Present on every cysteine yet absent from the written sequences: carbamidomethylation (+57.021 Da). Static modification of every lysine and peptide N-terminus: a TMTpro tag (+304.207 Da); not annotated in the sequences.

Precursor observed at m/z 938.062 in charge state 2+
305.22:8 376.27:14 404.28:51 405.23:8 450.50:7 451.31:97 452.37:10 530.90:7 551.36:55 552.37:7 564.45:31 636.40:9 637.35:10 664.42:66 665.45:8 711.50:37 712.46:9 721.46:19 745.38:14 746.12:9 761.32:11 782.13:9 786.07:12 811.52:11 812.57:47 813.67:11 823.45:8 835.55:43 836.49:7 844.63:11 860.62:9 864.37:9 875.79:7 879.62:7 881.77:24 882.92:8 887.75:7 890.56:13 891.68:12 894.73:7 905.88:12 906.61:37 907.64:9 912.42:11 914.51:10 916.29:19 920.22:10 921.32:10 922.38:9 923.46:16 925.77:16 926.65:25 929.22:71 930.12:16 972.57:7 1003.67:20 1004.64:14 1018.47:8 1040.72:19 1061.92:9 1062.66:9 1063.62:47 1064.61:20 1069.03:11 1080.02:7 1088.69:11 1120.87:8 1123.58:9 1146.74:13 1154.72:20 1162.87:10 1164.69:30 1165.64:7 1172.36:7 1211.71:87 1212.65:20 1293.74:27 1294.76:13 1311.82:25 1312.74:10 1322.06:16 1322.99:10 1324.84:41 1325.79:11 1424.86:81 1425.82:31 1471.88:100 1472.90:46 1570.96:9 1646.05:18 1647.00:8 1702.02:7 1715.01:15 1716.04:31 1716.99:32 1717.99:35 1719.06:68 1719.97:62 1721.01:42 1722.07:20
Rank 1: VFLGNVETFIK [very strong]
Mods: only the fixed ones | Elemental formula: C77[13C]14H145N15[15N]4O22 | Explained intensity: 57% | Bond coverage: 9 of 10 | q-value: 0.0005 | Protein's organism: Homo sapiens | Neutral mass: 1874.109 Da | Order taken from the database: V6-E7
Fragment annotation: 376.27 a1, 404.28 b1, 405.23 b1 M+1, 451.31 y1, 452.37 y1 M+1, 551.36 b2, 552.37 b2 M+1, 564.45 y2, 636.40 a3, 664.42 b3, 665.45 b3 M+1, 711.50 y3, 712.46 y3 M+1, 721.46 b4, 812.57 y4, 813.67 y4 M+1, 835.55 b5, 836.49 b5 M+1, 929.22 p-H2O++, 1040.72 y6, 1063.62 b7, 1064.61 b7 M+1, 1146.74 b8-H2O, 1154.72 y7, 1164.69 b8, 1165.64 b8 M+1, 1211.71 y8, 1212.65 y8 M+1, 1293.74 b9-H2O, 1311.82 b9, 1312.74 b9 M+1, 1324.84 y9, 1325.79 y9 M+1, 1424.86 b10, 1425.82 b10 M+1, 1471.88 y10, 1472.90 y10 M+1

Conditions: The sample was sourced from Homo sapiens. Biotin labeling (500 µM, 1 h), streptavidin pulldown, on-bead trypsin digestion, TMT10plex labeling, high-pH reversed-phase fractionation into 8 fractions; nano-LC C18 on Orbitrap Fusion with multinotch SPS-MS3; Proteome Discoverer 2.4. Sample conditions: strain: HEK293A; material: cells; extract: streptavidin pulldown of biotinylated proteins; multiplexed conditions: Galphaq(Q209L)-TurboID, Galphaq(wild type)-TurboID, TurboID-CaaX control. Digestion of the proteins employed trypsin. Instrument: Orbitrap Fusion; fragmentation: CID. The fragment scans are low resolution (about ±0.5 m/z).